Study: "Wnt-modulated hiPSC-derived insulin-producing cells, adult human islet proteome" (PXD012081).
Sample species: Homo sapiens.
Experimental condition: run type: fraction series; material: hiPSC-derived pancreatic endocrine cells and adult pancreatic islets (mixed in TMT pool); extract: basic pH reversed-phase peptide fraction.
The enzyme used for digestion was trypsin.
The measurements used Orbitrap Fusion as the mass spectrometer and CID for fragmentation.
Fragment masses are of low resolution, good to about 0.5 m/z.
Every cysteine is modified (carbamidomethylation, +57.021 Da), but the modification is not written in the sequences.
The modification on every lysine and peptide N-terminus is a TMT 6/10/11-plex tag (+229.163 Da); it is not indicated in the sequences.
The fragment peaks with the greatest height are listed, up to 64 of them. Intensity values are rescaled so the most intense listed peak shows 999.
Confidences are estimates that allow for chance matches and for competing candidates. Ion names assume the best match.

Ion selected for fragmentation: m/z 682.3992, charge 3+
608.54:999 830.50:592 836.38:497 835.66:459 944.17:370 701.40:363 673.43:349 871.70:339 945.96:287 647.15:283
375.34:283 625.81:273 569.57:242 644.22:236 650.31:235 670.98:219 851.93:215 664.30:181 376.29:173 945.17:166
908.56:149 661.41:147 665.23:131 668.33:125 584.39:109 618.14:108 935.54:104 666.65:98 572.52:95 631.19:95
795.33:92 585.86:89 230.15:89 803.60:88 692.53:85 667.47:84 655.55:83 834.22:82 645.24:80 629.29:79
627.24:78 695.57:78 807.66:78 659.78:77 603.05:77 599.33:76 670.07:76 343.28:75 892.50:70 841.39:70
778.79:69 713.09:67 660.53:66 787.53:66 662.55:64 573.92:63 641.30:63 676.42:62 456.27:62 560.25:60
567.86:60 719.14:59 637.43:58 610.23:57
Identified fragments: y_3+ +ISR at 375.34, y_6+ +PGD at 644.22, y_9++ +LTK at 608.54, y_12++ +QMD at 795.33, y_13++ +L at 851.93, b_1+ +L at 343.28, b_2+ +L at 456.27, b_3+ +Q at 584.39, b_5+ +MD at 830.50, b_8++ +LTK at 701.40, b_11++ +PGD at 836.38, b_12++ +I at 892.50, y_6-NH3+ at 627.24, b_8-H2O++ at 692.53, y_6+ M+1 at 645.24
Suggested sequence: LLQMDLTKPGDISR
Confidence: 99%
Modified residues: only the fixed ones | Chemical formula: C84[13C]8H159N21[15N]2O26S | Explained intensity: 37% | Source protein: 11-beta-hydroxysteroid dehydrogenase type 2 (HSD11B2, P80365) | Location: 134-147 | Taxon: Homo sapiens | Measured neutral mass: 2044.176 Da